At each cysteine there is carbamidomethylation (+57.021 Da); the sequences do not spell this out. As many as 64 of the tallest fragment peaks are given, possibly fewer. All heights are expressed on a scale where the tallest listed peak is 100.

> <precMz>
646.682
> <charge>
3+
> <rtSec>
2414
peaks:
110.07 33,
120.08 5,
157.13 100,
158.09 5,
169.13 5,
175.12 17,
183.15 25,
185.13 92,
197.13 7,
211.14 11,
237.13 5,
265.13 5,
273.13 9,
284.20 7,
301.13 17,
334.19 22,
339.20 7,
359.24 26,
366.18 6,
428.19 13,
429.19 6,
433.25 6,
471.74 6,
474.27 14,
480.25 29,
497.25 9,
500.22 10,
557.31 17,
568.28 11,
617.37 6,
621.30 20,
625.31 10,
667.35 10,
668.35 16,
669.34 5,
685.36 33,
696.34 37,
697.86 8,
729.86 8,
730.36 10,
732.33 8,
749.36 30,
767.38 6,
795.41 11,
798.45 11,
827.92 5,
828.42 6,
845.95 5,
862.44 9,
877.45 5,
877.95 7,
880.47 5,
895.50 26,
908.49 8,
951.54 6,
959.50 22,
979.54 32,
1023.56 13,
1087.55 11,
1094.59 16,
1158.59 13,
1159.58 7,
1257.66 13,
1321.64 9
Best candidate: AIVPVHYAGAPLQM[Oxidation]DALR [99%]
Modified residues: oxidation on M14
Calculated monoisotopic mass: 1937.0193 Da
Matched intensity: 84%
Bonds covered: 14 of 17
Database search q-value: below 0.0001
Stretches of unproven order: A1-I2, P4-V5, A16-L17
Assignments: 175.12 is y1 | 359.24 is y3 | 474.27 is y4 | 621.30 is y5 | 749.36 is y6 | 862.44 is y7 | 959.50 is y8 | 480.25 is y8²⁺ | 1087.55 is y10 | 1158.59 is y11 | 1321.64 is y12 | 729.86 is y13²⁺ | 827.92 is y15²⁺ | 877.45 is y16²⁺ | 185.13 is b2 | 284.20 is b3 | 617.37 is b6 | 908.49 is b9 | 979.54 is b10 | 158.09 is y1-NH3 | 557.31 is y5-CH4SO | 685.36 is y6-CH4SO | 732.33 is y6-NH3 | 366.18 is y6-H2O²⁺ | 895.50 is y8-CH4SO | 471.74 is y8-NH3²⁺ | 1023.56 is y10-CH4SO | 1094.59 is y11-CH4SO | 1257.66 is y12-CH4SO | 697.86 is y13-CH4SO²⁺ | 157.13 is a2 | 951.54 is a10 | 169.13 is internal VP-CO | 183.15 is internal PL-CO | 197.13 is internal VP | 211.14 is internal PL | 237.13 is internal VH | 273.13 is internal HY-CO | 301.13 is internal HY | 334.19 is internal PVH | 339.20 is internal PLQ | 429.19 is internal HYAG | 433.25 is internal VPVH | 497.25 is internal PVHY | 568.28 is internal PVHYA | 625.31 is internal PVHYAG | 110.07 is immonium H | 730.36 is y13²⁺+i | 877.95 is y16²⁺+i

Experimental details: Digestion protease: trypsin. The spectra come from Q Exactive, and fragmentation was by HCD.